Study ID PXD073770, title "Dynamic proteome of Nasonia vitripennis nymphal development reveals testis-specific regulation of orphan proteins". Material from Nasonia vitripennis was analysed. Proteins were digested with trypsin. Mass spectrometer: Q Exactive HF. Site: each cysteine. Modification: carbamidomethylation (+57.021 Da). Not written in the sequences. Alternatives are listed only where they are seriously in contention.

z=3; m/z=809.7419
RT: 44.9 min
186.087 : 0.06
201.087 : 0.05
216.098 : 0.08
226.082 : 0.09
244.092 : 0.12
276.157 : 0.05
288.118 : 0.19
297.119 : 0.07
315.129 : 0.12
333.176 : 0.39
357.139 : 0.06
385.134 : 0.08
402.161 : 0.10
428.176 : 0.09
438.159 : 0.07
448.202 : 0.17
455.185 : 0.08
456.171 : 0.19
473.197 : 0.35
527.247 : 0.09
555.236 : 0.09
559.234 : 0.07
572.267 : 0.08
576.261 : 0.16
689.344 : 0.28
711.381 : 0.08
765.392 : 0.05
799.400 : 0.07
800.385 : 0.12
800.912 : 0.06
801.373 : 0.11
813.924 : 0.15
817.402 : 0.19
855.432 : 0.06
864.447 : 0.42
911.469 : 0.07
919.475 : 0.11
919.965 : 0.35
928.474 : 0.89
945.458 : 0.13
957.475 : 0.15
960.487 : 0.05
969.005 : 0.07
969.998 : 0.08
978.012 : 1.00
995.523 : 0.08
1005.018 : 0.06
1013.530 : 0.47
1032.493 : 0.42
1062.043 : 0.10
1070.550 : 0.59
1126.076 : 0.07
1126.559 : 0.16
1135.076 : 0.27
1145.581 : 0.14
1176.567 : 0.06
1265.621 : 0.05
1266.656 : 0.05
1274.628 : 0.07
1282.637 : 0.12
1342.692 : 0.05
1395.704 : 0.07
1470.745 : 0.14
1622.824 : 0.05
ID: SAENAVQTRPVEISQQLQDGEK - 99%
PTMs: none; Precursor mass error: +0.1 ppm; Share of listed intensity explained: 87%; Backbone bonds with an ion: 18 of 21; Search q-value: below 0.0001; Precursor neutral mass: 2426.204 Da
Fragment assignments: {"186.087": "internal NA", "201.087": "internal AE", "216.098": "internal SQ", "226.082": "internal EN-H2O", "244.092": "internal EN", "276.157": "y2", "288.118": "b3", "297.119": "internal AEN-H2O", "315.129": "internal AEN", "333.176": "y3", "385.134": "b4-NH3", "402.161": "b4", "448.202": "y4", "455.185": "b5-H2O", "456.171": "b5-NH3", "473.197": "b5", "555.236": "b6-NH3", "559.234": "y5-NH3", "572.267": "b6", "576.261": "y5", "689.344": "y6", "801.373": "b8", "813.924": "y14++", "817.402": "y7", "864.447": "y15++", "919.475": "y16-H2O++", "919.965": "y16-NH3++", "928.474": "y16++", "945.458": "y8", "957.475": "b9", "969.005": "y17-H2O++", "978.012": "y17++", "1005.018": "y18-NH3++", "1013.530": "y18++", "1032.493": "y9", "1062.043": "y19-NH3++", "1070.550": "y19++", "1126.076": "y20-H2O++", "1126.559": "y20-NH3++", "1135.076": "y20++", "1145.581": "y10", "1274.628": "y11", "1282.637": "b12", "1470.745": "y13"}